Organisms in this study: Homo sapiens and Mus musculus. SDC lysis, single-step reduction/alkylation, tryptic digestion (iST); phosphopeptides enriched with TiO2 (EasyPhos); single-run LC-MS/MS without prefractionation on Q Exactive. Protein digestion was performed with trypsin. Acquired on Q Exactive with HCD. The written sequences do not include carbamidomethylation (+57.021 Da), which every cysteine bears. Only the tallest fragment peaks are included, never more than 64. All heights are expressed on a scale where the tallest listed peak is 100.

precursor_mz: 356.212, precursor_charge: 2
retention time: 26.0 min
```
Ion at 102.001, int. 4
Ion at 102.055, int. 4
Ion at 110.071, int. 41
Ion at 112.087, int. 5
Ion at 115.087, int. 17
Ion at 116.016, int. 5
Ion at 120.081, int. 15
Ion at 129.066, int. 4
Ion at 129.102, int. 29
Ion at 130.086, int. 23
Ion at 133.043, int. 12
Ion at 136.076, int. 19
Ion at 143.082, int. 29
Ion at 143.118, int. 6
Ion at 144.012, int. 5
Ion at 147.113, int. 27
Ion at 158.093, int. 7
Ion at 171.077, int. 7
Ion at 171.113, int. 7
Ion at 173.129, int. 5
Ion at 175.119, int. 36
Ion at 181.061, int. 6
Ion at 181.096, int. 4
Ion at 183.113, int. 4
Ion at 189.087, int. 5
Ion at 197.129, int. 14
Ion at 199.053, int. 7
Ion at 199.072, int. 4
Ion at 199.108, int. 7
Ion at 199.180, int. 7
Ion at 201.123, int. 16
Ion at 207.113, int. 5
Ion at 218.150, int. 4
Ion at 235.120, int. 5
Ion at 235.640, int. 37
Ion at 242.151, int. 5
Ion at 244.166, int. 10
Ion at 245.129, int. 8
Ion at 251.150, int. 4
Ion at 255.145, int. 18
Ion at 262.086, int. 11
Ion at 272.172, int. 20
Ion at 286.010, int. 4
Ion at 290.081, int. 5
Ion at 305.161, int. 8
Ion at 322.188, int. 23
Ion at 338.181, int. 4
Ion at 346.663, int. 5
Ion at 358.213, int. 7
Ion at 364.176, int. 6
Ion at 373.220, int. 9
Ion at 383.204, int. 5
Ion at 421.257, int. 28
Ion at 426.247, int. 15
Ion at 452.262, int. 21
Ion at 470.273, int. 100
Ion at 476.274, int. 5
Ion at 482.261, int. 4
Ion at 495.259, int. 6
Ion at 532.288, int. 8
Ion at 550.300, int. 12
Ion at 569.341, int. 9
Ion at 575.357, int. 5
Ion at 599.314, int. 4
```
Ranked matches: {"AAVPTPR": "confident, 98%"}
Monoisotopic mass: 710.4075 Da | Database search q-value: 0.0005 | Neutral mass: 710.409 Da | Residues whose order the peaks leave open: none
Peak labels: 470.273 [y4]; 235.640 [y4²⁺]; 175.119 [y1]; 143.082 [b2]; 452.262 [y4-H2O]; 272.172 [y2]; 255.145 [y2-NH3]; 115.087 [a2]; 373.220 [y3]; 569.341 [y5]; 158.093 [y1-NH3]; 242.151 [b3]; 112.087 [immonium R-NH3]